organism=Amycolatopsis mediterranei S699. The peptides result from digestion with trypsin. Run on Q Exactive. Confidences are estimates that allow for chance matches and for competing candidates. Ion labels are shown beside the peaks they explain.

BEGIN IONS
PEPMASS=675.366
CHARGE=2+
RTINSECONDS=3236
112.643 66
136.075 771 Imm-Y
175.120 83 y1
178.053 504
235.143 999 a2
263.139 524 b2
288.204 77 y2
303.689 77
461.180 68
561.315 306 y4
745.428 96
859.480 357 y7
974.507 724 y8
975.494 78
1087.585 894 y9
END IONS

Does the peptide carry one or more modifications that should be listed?
No.

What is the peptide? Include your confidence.
1. YVIDNALSWLR [0.99]

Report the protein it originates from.
Malto-oligosyltrehalose trehalohydrolase (RAM_13180, A0A9R0U7Z1), residues 218 to 228.

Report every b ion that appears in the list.
b2.